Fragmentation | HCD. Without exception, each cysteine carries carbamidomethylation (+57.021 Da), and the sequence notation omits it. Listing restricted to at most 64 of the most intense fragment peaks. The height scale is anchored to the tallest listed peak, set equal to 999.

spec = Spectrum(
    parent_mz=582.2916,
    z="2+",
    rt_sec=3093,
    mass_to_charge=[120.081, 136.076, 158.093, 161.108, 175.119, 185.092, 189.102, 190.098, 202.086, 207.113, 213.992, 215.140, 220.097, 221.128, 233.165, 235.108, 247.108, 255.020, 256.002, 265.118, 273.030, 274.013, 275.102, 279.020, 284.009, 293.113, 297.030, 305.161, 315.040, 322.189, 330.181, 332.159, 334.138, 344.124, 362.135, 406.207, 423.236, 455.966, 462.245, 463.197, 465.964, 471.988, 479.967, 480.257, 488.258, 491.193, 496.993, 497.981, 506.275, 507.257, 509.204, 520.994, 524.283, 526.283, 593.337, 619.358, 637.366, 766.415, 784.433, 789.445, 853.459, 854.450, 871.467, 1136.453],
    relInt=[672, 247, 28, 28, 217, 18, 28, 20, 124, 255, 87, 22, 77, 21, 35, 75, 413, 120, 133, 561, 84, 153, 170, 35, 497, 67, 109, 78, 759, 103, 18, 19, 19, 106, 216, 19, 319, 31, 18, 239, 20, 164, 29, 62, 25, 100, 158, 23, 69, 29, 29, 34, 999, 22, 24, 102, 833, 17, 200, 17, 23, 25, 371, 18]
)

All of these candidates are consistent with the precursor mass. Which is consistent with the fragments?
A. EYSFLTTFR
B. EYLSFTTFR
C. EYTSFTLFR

Option A, EYSFLTTFR. b and y ions matched in the spectrum: 8 for A, 6 for B and 4 for C.

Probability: 0.99
Peak annotations: 524.283 (y4), 637.366 (y5), 120.081 (F immonium), 265.118 (a2), 871.467 (y7), 423.236 (y3), 207.113 (int. SF-28), 136.076 (Y immonium), 175.119 (y1), 362.135 (b3-18), 784.433 (y6), 275.102 (b2-18), 322.189 (y2), 619.358 (y5-18), 305.161 (y2-17), 235.108 (int. SF), 506.275 (y4-18), 293.113 (b2), 509.204 (b4-18), 507.257 (y4-17), 158.093 (y1-17), 853.459 (y7-18), 215.140 (int. LT), 406.207 (y3-17)